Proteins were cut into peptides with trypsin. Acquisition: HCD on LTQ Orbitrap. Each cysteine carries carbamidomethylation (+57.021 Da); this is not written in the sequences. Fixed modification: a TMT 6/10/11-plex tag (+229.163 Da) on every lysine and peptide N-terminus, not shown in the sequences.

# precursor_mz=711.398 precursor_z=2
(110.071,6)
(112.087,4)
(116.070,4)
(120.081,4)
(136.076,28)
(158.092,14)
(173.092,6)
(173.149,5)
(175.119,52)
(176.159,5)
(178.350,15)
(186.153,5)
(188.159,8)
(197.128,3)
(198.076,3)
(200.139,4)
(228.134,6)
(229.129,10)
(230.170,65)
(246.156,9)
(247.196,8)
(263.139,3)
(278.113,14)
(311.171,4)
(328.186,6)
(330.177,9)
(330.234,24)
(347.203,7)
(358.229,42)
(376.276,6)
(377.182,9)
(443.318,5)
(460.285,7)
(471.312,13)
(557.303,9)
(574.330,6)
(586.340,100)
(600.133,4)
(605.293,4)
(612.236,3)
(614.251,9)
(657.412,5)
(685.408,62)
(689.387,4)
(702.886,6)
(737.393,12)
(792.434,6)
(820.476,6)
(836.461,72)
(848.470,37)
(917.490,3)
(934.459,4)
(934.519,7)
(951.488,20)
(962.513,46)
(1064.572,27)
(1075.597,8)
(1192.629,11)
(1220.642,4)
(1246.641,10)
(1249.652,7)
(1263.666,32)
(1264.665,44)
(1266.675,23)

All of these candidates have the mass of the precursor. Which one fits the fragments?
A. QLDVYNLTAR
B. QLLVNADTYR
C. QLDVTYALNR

Selected: A, QLDVYNLTAR. Count the b and y ions that match: 16 for A, 5 for B and 9 for C.

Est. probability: 99%
Peak assignments: {"immonium R-NH3": 112.087, "immonium Y": 136.076, "y1-NH3": 158.092, "int TA": 173.092, "y1": 175.119, "int NL-CO": 200.139, "int NL": 228.134, "y2-NH3": 229.129, "intact tag": 230.170, "y2": 246.156, "int VY": 263.139, "int YN": 278.113, "int LDV": 328.186, "y3-NH3": 330.177, "a1": 330.234, "y3": 347.203, "b1": 358.229, "int VYN": 377.182, "a2": 443.318, "y4": 460.285, "b2": 471.312, "y5-NH3": 557.303, "y5": 574.330, "b3": 586.340, "a4": 657.412, "b4": 685.408, "p-NH3++": 702.886, "y6": 737.393, "a5": 820.476, "y7": 836.461, "b5": 848.470, "y8-NH3": 934.459, "a6": 934.519, "y8": 951.488, "b6": 962.513, "y9": 1064.572, "b7": 1075.597}